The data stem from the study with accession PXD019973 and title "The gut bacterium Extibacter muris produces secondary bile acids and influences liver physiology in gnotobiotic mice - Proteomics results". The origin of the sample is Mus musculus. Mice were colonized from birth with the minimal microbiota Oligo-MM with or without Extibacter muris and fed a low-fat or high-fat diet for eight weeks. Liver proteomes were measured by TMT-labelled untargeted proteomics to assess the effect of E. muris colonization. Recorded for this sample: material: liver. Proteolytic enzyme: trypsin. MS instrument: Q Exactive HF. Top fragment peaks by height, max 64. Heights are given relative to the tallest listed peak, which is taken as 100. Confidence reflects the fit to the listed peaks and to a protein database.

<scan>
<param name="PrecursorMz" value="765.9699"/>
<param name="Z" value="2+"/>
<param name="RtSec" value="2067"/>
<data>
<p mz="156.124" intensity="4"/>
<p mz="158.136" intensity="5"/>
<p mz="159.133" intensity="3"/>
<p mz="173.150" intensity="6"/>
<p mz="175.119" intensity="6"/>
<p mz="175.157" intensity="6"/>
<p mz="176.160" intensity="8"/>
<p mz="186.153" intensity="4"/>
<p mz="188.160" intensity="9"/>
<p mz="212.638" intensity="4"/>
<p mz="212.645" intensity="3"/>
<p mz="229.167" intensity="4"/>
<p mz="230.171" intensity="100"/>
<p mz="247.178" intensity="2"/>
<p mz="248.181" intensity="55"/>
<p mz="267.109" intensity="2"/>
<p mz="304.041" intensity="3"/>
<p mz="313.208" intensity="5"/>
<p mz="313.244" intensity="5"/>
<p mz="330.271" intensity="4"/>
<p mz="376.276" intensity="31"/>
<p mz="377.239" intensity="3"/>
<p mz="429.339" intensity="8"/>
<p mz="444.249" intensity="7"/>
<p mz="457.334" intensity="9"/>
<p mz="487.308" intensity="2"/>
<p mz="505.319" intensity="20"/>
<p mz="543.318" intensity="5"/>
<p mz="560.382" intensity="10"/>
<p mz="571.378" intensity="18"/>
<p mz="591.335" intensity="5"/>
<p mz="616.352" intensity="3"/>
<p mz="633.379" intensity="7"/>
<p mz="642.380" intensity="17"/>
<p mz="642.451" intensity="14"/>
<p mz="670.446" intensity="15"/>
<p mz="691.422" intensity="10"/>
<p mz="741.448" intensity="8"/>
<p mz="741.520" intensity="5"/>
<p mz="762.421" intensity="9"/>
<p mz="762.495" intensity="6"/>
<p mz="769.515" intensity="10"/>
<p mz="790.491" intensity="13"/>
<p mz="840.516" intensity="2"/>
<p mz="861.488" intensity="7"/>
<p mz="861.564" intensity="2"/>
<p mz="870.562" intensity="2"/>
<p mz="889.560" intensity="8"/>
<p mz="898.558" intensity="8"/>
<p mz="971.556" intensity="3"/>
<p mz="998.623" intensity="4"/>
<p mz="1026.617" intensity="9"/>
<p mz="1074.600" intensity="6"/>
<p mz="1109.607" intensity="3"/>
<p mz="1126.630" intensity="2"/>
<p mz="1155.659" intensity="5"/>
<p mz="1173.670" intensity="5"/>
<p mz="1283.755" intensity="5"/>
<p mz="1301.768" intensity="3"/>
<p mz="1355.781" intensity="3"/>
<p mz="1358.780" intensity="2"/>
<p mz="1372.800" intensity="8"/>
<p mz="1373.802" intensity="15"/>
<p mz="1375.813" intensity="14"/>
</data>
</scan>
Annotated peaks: 376.276: y1, 505.319: y2, 633.379: y3, 762.421: y4, 861.488: y5, 1074.600: y7, 1173.670: y8, 457.334: b2, 571.378: b3, 670.446: b4, 769.515: b5, 898.558: b6, 1026.617: b7, 1155.659: b8, 487.308: y2-18, 616.352: y3-17, 330.271: a1, 429.339: a2, 642.451: a4, 741.520: a5, 870.562: a6, 998.623: a7, 230.171: cleaved tag
Assignment: K(tmt)VNVVEQEK(tmt) [more likely than not]; alternatively (tmt)-KVNVVEQEK(tmt) [less likely]
Same sequence; the site is what is uncertain.
Measured neutral mass: 1529.925 Da